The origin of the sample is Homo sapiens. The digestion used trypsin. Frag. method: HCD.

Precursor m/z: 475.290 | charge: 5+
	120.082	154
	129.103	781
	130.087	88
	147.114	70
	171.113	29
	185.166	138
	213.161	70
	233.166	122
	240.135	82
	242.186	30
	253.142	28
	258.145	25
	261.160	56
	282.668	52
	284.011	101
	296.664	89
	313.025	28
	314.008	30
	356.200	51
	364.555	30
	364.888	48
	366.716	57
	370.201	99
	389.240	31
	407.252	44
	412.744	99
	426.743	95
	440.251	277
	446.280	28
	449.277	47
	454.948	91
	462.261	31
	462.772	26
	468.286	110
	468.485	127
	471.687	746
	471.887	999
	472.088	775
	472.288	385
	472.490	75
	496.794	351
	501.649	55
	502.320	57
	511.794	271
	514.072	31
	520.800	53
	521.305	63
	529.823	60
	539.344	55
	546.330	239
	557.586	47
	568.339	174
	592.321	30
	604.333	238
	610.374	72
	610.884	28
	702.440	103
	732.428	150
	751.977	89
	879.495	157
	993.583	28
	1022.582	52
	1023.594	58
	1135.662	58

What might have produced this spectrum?
EKKSHFIVALKVLFKSQIEK
How sure: 99%

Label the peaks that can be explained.
471.887 → precursor-NH3^5
129.103 → y1-H2O+
472.088 → precursor-NH3^5 isotope
471.687 → precursor-H2O^5
472.288 → precursor-NH3^5 2nd isotope
496.794 → y8++
440.251 → y7++
511.794 → b9-H2O++
546.330 → y9++
604.333 → y5+
568.339 → b10-H2O++
879.495 → y7+
120.082 → immonium F
732.428 → y6+
185.166 → internal IV-CO
233.166 → internal FI-CO
702.440 → y12++
370.201 → b6-H2O++
426.743 → b7-H2O++
296.664 → b5-H2O++
751.977 → y13++
130.087 → y1-NH3+
240.135 → b2-H2O+
472.490 → precursor-NH3^5 3rd isotope
610.374 → y10++
147.114 → y1+
213.161 → internal IV
521.305 → b9++ isotope
1135.662 → b10-H2O+
1023.594 → b9-H2O+ isotope
366.716 → y6++
261.160 → internal FI
539.344 → y14+++
501.649 → y13+++
520.800 → b9++
1022.582 → b9-H2O+
407.252 → y10+++
389.240 → y3+
242.186 → internal LK
592.321 → b5-H2O+
364.555 → y9+++
171.113 → internal VA
253.142 → b6+++
258.145 → b2+

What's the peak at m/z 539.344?
At m/z 539.344 the ion is y14+++, which denotes the last 14 residues (IVALKVLFKSQIEK), charge 3+.

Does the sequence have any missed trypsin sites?
Number missed: 4, directly after K2, K3, K11 and K15.

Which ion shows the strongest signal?
m/z 471.887, ion precursor-NH3^5, the whole peptide after loss of ammonia.